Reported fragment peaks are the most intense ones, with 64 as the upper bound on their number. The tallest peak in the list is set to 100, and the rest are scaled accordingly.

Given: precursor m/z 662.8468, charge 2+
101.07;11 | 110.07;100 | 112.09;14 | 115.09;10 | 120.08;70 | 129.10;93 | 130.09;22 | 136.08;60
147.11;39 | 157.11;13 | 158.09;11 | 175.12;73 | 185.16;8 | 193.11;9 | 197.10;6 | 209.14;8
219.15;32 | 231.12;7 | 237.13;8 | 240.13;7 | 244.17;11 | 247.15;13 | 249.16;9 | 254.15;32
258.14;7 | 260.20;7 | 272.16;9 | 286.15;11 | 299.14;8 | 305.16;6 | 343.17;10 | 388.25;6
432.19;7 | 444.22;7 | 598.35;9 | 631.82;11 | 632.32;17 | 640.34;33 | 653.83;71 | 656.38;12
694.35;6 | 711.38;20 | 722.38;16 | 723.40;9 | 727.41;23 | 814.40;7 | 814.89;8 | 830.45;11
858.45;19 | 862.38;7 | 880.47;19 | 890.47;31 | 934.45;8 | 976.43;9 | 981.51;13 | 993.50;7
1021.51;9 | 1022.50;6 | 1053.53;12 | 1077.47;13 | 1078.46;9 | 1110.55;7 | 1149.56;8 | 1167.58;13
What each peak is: 147.11 (y1), 260.20 (y2), 656.38 (y6), 727.41 (y7), 890.47 (y8), 1053.53 (y9), 272.16 (b3), 129.10 (y1-H2O), 130.09 (y1-NH3), 254.15 (b3-H2O), 244.17 (a3), 110.07 (imm H), 136.08 (imm Y)
First choice: GTLYYASHTALK - probable
Calculated mass: 1323.6823 Da
Precursor error: -2.5 ppm
Intensity explained: 38%
Bonds covered: 6 of 11
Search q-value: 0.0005
Measured neutral mass: 1323.679 Da
Likely interfering peptide: RGETPVAFYQR [z=2] - 175.12 (y1), 343.17 (b3), 444.22 (b4), 711.38 (b7), 858.45 (b8), 880.47 (y7), 981.51 (y8), 1021.51 (b9), 1110.55 (y9), 1149.56 (b10), 1167.58 (y10)

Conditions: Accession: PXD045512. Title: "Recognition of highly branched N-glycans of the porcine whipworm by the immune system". The sample under study is from Trichuris suis. Peptides were generated by digestion with trypsin. The data come from Q Exactive.